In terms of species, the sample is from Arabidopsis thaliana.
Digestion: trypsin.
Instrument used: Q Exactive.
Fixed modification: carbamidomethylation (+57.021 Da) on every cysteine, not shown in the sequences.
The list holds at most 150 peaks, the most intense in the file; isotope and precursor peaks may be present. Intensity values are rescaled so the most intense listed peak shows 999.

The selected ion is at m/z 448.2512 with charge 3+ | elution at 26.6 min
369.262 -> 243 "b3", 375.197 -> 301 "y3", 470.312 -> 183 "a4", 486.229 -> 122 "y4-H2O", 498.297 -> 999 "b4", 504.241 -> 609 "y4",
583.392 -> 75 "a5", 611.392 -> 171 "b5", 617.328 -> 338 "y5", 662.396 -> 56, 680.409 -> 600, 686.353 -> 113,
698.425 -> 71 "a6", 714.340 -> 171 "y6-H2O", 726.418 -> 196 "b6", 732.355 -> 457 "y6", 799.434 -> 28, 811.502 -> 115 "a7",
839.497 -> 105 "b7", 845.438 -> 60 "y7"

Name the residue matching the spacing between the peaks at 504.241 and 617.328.
Gap of 113.087 observed, consistent with residue mass 113.084 for leucine or isoleucine (L/I).

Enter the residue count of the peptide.
The peptide has 11 residues.

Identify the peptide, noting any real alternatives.
RVLELS(fo)LEEAR (confidence 90%)

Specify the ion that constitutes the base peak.
Assignment for m/z 498.297: b4, i.e. the first 4 residues (RVLE), charge 1+.

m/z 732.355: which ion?
m/z: 732.355 | Ion: y6 | Description: the last 6 residues (SLEEAR), charge 1+